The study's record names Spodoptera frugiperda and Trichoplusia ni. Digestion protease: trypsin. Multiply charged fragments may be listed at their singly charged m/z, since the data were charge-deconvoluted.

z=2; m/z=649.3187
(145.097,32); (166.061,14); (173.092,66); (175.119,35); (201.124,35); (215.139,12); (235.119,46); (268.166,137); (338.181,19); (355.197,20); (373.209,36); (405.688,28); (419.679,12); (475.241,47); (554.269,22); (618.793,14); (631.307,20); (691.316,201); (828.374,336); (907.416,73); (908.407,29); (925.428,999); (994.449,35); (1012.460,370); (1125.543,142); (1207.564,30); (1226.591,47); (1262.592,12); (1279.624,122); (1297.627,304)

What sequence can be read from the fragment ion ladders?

Converting the precursor at m/z 649.3187 (2+) to neutral mass gives 1296.623 Da.

Stepping through the y ions from the C-terminus, beginning from water plus a proton (19.018):
y1 175.119: +156.101 = R
y2 338.181: +163.062 = Y
y3 475.241: +137.060 = H
y5 691.316: +216.075 = possibly D + T, or E + S
y6 828.374: +137.058 = H
y7 925.428: +97.054 = P
y8 1012.460: +87.032 = S
y9 1125.543: +113.083 = L/I
y10 1226.591: +101.048 = T
Spacing between the final y ion and MH+: 71.04 = A

b ladder from the N-terminus, baseline proton = 1.007:
b2 173.092: +172.085 = possibly A + T
b4 373.209: +200.117 = possibly L/I + S, or T + V

Combined: ATLSPH(216.075 Da)HYR. These steps give only the mass of each gap. Mass does not tell L from I, so L stands for either.

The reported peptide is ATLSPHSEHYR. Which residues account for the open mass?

216.075: SE, 216.075 by calculation
The peptide's calculated mass is 1296.621 Da.

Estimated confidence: very strong, 99%
Annotation:
m/z 145.097: a2
m/z 173.092: b2
m/z 175.119: y1
m/z 201.124: int. LS
m/z 215.139: int. TL
m/z 235.119: int. PH
m/z 268.166: b3-18
m/z 338.181: y2
m/z 355.197: b4-18
m/z 373.209: b4
m/z 405.688: y6-18(2+)
m/z 475.241: y3
m/z 554.269: y9-18(2+)
m/z 691.316: y5
m/z 828.374: y6
m/z 907.416: y7-18
m/z 908.407: y7-17
m/z 925.428: y7
m/z 994.449: y8-18
m/z 1012.460: y8
m/z 1125.543: y9
m/z 1226.591: y10
m/z 1297.627: prec